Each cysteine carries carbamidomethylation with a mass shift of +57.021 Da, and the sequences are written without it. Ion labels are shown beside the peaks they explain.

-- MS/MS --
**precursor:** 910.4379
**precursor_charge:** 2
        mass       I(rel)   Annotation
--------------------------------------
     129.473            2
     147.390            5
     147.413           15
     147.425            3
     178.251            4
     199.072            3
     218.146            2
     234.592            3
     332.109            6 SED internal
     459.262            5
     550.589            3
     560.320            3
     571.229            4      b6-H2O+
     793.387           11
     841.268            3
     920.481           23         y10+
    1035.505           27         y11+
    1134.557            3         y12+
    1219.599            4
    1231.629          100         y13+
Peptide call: GTSEDVPVN(+0.98)SSALTATGGR (0.60)
Neutral mass: 1818.861 Da

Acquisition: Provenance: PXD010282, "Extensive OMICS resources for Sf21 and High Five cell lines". Species listed for the study: Spodoptera frugiperda and Trichoplusia ni. Recorded for this sample: strain: High Five; material: cells; extract: tryptic peptides, high pH reversed-phase prefractionated; method: MaxQuant Andromeda peak list, HCD FTMS. Protein digestion was performed with trypsin. Fragment m/z values are singly charged equivalents where a charge could be assigned, and as recorded otherwise.